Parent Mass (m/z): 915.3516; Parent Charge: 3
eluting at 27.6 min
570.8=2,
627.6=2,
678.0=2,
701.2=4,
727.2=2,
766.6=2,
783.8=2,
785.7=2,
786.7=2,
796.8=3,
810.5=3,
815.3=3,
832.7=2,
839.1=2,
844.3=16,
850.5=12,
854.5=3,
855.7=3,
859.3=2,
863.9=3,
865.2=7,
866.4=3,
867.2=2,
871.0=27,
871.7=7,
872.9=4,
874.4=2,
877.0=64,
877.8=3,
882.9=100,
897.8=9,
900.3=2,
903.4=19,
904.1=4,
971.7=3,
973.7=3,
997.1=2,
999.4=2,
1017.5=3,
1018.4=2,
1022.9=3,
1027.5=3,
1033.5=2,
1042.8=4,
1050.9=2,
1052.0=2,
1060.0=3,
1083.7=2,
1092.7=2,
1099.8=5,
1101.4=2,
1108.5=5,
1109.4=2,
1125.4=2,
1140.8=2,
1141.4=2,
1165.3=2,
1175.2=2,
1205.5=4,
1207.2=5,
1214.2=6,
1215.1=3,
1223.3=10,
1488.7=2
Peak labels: 882.9 = parent-H3PO4+++, 903.4 = b8+, 1223.3 = b22++, 1207.2 = y21++, 701.2 = y6+, 973.7 = b18-H3PO4++, 810.5 = b15++, 1017.5 = b9+, 815.3 = y15-H3PO4++, 1050.9 = b19++, 570.8 = y10-H3PO4++, 1125.4 = y9+, 1018.4 = b9+ 13C
What it could be:
  ESDTKNEVNGTSEDIKS[Phospho]EGDTQS[Phospho]N: tentative, 55%
  ESDTKNEVNGTSEDIKS[Phospho]EGDT[Phospho]QSN: speculative, 30%
  other: speculative, 15%
The peaks do not settle the modification site.
Protein match: Luc7-like protein 3 (Luc7l3, Q5SUF2) | Location: 409-432 | Neutral mass: 2743.033 Da

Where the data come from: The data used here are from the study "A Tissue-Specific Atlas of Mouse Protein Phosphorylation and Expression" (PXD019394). Sample: Mus musculus. Recorded for this sample: run type: fraction series; material: testis; extract: phosphopeptides, SCX-IMAC enrichment; fraction: 6. The proteins had been digested by trypsin. The measurements used LTQ Orbitrap as the mass spectrometer and CID for fragmentation. Expect fragment mass errors of up to 0.5 m/z.